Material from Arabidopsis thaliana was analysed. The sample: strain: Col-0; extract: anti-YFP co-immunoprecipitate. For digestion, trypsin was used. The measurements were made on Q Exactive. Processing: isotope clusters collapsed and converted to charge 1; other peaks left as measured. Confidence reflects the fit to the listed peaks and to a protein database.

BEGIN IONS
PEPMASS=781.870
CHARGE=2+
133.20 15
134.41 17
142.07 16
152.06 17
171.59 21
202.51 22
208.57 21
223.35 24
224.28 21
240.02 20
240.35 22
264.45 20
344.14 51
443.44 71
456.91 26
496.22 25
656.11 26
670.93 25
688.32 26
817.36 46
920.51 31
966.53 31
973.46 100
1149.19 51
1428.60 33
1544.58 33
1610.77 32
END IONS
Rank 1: DVEFVGVEPEGTER
Est. probability: 90%
Other contenders: nothing close
Formula: C67H103N17O26 | Calculated mass: 1561.7260 Da | Explained intensity: 27% | Bond coverage: 4 of 13
Fragment matches: 688.32 = y6; 817.36 = y7; 973.46 = y9; 344.14 = b3